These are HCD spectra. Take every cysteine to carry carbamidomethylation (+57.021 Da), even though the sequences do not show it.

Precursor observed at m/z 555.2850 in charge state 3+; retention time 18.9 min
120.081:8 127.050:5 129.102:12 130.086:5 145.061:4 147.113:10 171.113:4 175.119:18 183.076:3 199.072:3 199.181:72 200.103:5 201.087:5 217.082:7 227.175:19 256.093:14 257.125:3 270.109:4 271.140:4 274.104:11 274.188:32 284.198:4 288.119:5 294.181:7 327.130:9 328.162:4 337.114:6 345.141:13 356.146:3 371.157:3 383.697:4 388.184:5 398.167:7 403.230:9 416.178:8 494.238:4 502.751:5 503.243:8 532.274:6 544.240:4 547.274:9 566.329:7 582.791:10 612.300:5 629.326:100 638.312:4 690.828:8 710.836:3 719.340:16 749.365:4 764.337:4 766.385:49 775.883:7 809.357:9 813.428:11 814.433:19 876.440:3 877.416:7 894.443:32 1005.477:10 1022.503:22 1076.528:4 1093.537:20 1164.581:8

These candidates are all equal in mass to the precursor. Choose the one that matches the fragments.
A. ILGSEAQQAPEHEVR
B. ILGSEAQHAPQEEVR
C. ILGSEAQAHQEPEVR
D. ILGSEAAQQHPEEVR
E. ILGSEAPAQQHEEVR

Pick D, ILGSEAAQQHPEEVR. b and y ions that find a matching peak: 14 for A, 13 for B, 14 for C, 18 for D and 13 for E.

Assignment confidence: almost certain, 99%
Identified fragments: 127.05 int(GS-H2O) | 145.06 int(GS) | 171.11 int(LG) | 175.12 y1 | 183.08 int(EA-H2O) | 199.07 int(SE-H2O) | 199.18 a2 | 200.10 int(AQ) | 201.09 int(EA) | 217.08 int(SE) | 227.18 b2 | 256.09 int(GSE-H2O) | 257.13 int(QQ) | 270.11 int(SEA-H2O) | 271.14 int(AAQ) | 274.10 int(GSE) | 274.19 y2 | 284.20 b3 | 288.12 int(SEA) | 328.16 int(AQQ) | 345.14 int(GSEA) | 356.15 int(PEE) | 383.70 y6^2+ | 403.23 y3 | 502.75 y8-H2O^2+ | 503.24 y8-NH3^2+ | 532.27 y4 | 547.27 y9^2+ | 582.79 y10^2+ | 612.30 y5-NH3 | 629.33 y5 | 638.31 y11-H2O^2+ | 690.83 y12^2+ | 719.34 y13^2+ | 749.37 y6-NH3 | 766.39 y6 | 775.88 y14^2+ | 876.44 y7-H2O | 877.42 y7-NH3 | 894.44 y7 | 1005.48 y8-NH3 | 1022.50 y8 | 1093.54 y9 | 1164.58 y10